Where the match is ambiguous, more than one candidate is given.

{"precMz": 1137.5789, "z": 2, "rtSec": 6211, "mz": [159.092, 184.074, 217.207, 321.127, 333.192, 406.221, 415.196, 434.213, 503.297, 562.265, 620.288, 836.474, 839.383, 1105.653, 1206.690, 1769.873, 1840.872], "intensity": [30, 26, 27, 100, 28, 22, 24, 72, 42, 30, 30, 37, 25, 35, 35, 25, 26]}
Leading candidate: (ac)-MFLWDWFTGVLGYLGLWK 90%
Molecular formula: C116H156N22O24S
Theoretical neutral mass: 2273.1384 Da
Precursor error: +2.2 ppm
Explained intensity: 79%
Backbone bonds with an ion: 8 of 17
Order not shown by the fragments: M1-F2, D5-F7, G9-L11, G12-L14, G15-L16, W17-K18
Assignments:
- 333.192: y2+
- 503.297: y4+
- 836.474: y7+
- 1105.653: y10+
- 1206.690: y11+
- 321.127: b2+
- 434.213: b3+
- 620.288: b4+
- 406.221: a3+
- 415.196: internal-LWD
- 562.265: internal-FLWD
- 159.092: imm W

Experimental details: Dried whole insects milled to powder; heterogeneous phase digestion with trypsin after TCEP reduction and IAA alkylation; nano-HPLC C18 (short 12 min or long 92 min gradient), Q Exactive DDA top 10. Sample details: material: dried whole insect powder. Proteins were cut into peptides with trypsin. Data were collected on Q Exactive HF.